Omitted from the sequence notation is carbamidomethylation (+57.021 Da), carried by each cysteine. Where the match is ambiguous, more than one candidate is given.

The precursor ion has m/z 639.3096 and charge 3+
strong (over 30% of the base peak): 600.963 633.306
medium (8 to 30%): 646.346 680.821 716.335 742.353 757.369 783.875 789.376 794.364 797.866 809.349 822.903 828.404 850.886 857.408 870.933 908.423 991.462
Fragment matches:
y15^3	600.963
precursor-H2O^3	633.306
y7	828.404
b14^2	797.866
b13^2	716.335
y8	991.462
b8-NH3	908.423
y6	757.369
b7-NH3	809.349
y14^2	822.903
b12^2	680.821
Sequence: DREDRPGVYANSAYFR
P(correct): 0.90
Lower-ranked matches: none in contention
PTMs: none
Formula: C83H122N26O27
Precursor mass error: +5.1 ppm
Matched intensity: 74%
Bonds covered: 8 of 15
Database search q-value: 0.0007
Residues the ladder does not order: E3-V8, N11-S12, F15-R16

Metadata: The sample was obtained from Arabidopsis thaliana. Recorded for this sample: strain: Col-0; time: 2.5 weeks growth; medium: soil, 16 hour photoperiod. Enzymatic digestion was performed using trypsin. Acquisition instrument: Q Exactive.